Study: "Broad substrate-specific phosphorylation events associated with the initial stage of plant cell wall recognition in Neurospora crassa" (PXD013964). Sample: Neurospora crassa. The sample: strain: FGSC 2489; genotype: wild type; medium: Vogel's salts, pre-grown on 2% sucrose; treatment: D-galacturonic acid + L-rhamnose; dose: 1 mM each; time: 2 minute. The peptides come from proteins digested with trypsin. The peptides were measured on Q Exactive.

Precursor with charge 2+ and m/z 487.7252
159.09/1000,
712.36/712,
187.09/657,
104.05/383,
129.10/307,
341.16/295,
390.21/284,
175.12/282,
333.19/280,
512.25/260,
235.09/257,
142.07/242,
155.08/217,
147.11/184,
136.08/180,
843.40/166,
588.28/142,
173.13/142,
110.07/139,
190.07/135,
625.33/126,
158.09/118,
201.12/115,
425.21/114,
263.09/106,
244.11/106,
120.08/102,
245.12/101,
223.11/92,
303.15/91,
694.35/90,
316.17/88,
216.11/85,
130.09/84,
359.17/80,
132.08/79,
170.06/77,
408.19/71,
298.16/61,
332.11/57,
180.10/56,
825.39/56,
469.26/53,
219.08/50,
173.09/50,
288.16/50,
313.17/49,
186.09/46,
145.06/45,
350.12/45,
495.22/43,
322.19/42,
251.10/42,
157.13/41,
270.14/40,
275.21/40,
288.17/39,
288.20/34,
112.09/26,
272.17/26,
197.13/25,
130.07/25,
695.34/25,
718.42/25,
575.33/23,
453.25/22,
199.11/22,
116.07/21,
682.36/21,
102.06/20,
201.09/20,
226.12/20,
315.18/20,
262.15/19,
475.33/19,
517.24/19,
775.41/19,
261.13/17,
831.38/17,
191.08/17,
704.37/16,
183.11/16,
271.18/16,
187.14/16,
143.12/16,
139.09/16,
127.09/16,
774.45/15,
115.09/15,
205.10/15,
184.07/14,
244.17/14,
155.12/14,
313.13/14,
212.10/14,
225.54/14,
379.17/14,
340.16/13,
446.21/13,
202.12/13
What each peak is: 175.12 y1; 262.15 y2; 425.21 y3; 512.25 y4; 625.33 y5; 313.17 y5++; 712.36 y6; 843.40 y7; 263.09 b2; 350.12 b3; 158.09 y1-NH3; 245.12 y2-NH3; 408.19 y3-NH3; 495.22 y4-NH3; 694.35 y6-H2O; 825.39 y7-H2O; 332.11 b3-H2O; 235.09 a2; 270.14 int. SLS-H2O; 288.16 int. SLS; 104.05 M immonium; 112.09 R-NH3 immonium; 136.08 Y immonium
Proposed peptide: MMSLSYSR, very high
Modified residues: none
Precursor error: -0.3 ppm
Bonds covered: 7 of 7
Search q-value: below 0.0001
Source protein: 26S proteasome non-ATPase regulatory subunit 3 (rpn-3, Q7S4G9)
Protein's organism: Neurospora crassa